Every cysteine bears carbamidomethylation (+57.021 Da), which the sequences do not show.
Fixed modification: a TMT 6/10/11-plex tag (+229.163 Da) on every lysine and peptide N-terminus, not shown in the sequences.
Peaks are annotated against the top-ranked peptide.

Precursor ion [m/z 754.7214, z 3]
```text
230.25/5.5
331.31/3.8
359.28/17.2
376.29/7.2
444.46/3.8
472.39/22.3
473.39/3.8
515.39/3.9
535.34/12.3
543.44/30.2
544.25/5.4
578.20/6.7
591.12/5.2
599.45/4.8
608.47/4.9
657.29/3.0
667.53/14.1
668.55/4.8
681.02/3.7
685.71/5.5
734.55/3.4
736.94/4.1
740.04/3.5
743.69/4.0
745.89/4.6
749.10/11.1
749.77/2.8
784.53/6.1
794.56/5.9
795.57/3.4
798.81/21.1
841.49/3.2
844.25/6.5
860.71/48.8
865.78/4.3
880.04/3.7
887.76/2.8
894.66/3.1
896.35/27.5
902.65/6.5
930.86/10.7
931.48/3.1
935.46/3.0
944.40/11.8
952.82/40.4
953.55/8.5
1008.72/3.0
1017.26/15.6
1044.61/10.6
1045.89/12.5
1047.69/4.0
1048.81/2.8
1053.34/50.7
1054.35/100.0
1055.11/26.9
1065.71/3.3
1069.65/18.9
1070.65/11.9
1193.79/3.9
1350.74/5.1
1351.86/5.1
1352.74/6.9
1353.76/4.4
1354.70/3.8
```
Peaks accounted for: none
Candidate peptides: unidentified
Precursor neutral mass: 2261.142 Da

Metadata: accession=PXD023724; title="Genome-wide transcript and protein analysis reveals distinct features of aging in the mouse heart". The sample was sourced from Mus musculus. The sample: strain: Diversity Outbred; material: heart; mixed in run: 10 mice of ages 6, 12 and 18 months, both sexes. Digestion of the proteins employed trypsin. Acquisition details: instrument Orbitrap Fusion, fragmentation CID. Fragment m/z values are accurate only to about 0.5.